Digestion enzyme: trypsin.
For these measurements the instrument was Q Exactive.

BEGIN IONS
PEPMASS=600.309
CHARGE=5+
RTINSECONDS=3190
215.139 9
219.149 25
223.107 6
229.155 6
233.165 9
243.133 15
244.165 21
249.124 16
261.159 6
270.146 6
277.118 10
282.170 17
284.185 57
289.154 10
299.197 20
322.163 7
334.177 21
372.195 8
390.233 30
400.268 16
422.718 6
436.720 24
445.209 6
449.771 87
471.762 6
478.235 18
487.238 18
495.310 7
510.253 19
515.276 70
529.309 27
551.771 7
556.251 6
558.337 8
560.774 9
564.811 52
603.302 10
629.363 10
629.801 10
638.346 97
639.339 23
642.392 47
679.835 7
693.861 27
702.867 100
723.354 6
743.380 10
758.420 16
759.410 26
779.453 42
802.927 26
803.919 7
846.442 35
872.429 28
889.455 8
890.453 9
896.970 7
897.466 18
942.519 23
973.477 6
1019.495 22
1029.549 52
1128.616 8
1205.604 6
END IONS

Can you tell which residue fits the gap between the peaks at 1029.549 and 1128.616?
Spacing 99.067 -> valine (V), residue mass 99.068.

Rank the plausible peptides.
SVFPIRDFNETSSLEFVSYHLERPK
ID confidence: 99%

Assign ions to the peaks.
702.867 y11(2+); 638.346 y10(2+); 515.276 y8(2+); 564.811 y9(2+); 1029.549 y8; 642.392 y5; 779.453 y6; 846.442 y14(2+); 390.233 y6(2+); 529.309 y4; 693.861 y11-H2O(2+); 802.927 y13(2+); 759.410 y12(2+); 942.519 y7; 1019.495 b18-H2O(2+); 244.165 y2; 334.177 b3; 400.268 y3; 249.124 int(EF-CO); 243.133 int(LE); 277.118 int(EF); 743.380 int(PIRDFN); 603.302 b10(2+); 215.139 int(LE-CO); 1128.616 y9; 896.970 y15(2+); 1205.604 b10; 471.762 y7(2+)